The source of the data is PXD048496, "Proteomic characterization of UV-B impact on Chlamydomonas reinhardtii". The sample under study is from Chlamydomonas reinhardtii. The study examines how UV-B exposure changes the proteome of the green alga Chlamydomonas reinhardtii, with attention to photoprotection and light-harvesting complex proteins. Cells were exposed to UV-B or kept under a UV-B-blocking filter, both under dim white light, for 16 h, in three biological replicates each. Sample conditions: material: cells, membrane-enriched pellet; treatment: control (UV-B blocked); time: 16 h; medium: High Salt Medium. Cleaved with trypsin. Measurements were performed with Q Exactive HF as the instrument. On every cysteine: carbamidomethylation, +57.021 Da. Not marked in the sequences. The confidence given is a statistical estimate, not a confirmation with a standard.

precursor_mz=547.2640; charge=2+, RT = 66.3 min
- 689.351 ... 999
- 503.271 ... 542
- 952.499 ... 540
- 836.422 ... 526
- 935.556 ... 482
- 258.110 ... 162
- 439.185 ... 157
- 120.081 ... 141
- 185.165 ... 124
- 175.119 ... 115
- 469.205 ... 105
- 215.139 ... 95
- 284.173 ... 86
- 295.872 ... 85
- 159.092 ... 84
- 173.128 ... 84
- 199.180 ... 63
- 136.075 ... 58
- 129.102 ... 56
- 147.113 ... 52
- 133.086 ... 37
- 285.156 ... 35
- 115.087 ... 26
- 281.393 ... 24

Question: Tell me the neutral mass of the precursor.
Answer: Take the m/z, subtract 1.00728, multiply what remains by 2, and you get 1092.513 Da.

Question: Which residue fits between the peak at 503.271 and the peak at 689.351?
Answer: A difference of 186.080 is observed; it matches tryptophan (W), residue mass 186.079.

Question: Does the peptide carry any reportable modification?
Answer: Modifications to report: none.

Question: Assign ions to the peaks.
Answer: 175.12 y1; 503.27 y4; 689.35 y5; 836.42 y6; 258.11 b3; 115.09 a2; 120.08 F immonium; 159.09 W immonium

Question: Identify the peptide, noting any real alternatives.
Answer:
  AADFWAAWR (prob. 99%)

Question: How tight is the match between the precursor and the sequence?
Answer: By calculation the m/z is 547.2643, which means an error of -0.6 ppm.

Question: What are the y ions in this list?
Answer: y1, y4, y5 and y6.

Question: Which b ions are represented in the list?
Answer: b3.